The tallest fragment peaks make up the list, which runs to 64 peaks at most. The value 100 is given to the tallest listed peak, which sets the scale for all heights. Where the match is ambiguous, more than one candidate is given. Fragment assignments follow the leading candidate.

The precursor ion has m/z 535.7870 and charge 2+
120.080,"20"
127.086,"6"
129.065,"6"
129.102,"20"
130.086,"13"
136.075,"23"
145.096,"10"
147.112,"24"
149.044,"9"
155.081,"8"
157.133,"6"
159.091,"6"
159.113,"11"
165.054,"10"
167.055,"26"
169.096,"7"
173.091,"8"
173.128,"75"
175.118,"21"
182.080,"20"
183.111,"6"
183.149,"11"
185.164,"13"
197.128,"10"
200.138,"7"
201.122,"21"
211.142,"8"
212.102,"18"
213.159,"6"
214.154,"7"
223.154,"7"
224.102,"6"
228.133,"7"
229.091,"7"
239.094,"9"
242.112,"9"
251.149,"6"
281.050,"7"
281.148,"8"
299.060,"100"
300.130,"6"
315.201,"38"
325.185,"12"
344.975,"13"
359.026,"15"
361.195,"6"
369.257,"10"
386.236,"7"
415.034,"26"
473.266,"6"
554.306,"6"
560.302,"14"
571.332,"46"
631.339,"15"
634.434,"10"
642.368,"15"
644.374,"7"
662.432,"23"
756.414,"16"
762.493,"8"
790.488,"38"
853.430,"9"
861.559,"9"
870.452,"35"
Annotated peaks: 175.118 -> y1, 361.195 -> y2, 571.332 -> y4, 642.368 -> y5, 756.414 -> y6, 870.452 -> y7, 201.122 -> b2, 554.306 -> y4-17, 853.430 -> y7-17, 183.111 -> b2-18, 173.128 -> a2, 300.130 -> internal NNA, 159.091 -> Imm-W
ID: SLNNAPLWR (prob. 0.99)
Monoisotopic mass: 1069.5669 Da
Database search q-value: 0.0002
Protein match: Zinc finger ZZ-type and EF-hand domain-containing protein 1 (Zzef1, Q5SSH7)
Position in protein: 2174-2182
Taxon: Mus musculus
Further peaks fit a co-eluting peptide: ATSLLTQSGLASSAPAK (3+, m/z 534.96): 147.112 -> y1, 173.091 -> b2, 315.201 -> y3, 386.236 -> y4, 473.266 -> y5, 560.302 -> y6, 631.339 -> y7

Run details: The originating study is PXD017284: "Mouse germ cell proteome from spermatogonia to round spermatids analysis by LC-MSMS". The sample is from Mus musculus. The sample: material: male germ cells; fraction: fraction 5. Digestion enzyme: trypsin. Measured on Q Exactive HF (HCD).